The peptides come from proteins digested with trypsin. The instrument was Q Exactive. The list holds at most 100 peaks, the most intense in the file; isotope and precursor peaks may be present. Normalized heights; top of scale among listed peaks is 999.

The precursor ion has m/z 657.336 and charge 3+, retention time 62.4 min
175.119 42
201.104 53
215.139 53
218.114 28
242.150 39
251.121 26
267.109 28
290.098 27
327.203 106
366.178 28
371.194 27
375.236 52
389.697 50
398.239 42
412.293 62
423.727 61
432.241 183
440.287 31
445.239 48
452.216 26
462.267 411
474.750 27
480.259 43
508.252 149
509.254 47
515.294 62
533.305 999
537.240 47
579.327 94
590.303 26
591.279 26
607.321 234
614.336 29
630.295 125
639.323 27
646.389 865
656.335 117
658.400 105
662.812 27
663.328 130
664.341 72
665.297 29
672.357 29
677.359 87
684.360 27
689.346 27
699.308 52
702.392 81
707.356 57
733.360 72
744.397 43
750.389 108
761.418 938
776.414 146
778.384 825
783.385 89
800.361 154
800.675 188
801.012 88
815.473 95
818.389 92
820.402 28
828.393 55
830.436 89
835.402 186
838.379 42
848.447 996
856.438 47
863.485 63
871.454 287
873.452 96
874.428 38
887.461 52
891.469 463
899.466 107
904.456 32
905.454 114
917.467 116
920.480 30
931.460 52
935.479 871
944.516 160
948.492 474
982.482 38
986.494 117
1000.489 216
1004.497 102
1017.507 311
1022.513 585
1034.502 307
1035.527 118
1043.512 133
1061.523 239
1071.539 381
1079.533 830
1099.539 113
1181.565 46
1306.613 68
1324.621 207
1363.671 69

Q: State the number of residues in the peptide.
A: 19 residues in total.

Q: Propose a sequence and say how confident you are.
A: LQEHVGNLGSSSDLASTVR - high

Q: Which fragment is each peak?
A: y1 = 175.119 | y3 = 375.236 | y4 = 462.267 | y5 = 533.305 | y6 = 646.389 | y7 = 761.418 | y8 = 848.447 | y9 = 935.479 | y10 = 1022.513 | y11 = 1079.533 | y14 = 1363.671 | b2 = 242.150 | b3 = 371.194 | b4 = 508.252 | b5 = 607.321 | b6 = 664.341 | b7 = 778.384 | b7++ = 389.697 | b8 = 891.469 | b9 = 948.492 | b9++ = 474.750 | b10 = 1035.527 | b13 = 1324.621 | b13++ = 662.812 | y4-NH3 = 445.239 | y5-H2O = 515.294 | y8-H2O = 830.436 | y9-H2O = 917.467 | y10-H2O = 1004.497 | y11-H2O = 1061.523 | b8-H2O = 873.452 | b9-NH3 = 931.460 | b10-H2O = 1017.507 | b13-H2O = 1306.613 | a4 = 480.259 | a5 = 579.327 | a7 = 750.389 | int(EH) = 267.109 | int(SSD) = 290.098 | int(EHV) = 366.178 | b4 13C = 509.254

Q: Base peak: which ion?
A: m/z 533.305 is identified as y5, representing the last 5 residues (ASTVR), charge 1+.